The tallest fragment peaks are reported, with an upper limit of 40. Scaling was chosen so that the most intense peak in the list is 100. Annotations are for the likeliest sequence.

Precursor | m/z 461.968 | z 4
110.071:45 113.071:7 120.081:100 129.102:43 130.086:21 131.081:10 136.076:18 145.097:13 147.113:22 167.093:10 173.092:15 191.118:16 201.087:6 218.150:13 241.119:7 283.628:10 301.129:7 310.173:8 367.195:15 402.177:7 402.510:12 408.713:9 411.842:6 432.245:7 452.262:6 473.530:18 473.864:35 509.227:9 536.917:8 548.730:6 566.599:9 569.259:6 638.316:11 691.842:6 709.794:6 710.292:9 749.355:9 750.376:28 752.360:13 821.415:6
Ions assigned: 120.081 -> immonium F, 129.102 -> y1-H2O, 130.086 -> y1-NH3, 136.076 -> immonium Y, 147.113 -> y1, 191.118 -> a2, 218.150 -> y2, 566.599 -> y14^3+, 638.316 -> y5, 691.842 -> y11^2+, 749.355 -> y12^2+, 752.360 -> y6
Ranking:
1. FAEDKDVC[+57.0215]KNYQEAK (near certain)
Formula: C79H121N21O28S
Share of listed intensity explained: 46%
Precursor neutral mass: 1843.843 Da
Order taken from the database: A2-E3, K5-K9, Y11-E13

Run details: The specimen is from Borreliella burgdorferi. Sample conditions: run type: fraction series; strain: B31-5A4; extract: total proteome, high pH reversed-phase fractionation; fraction: fraction 13.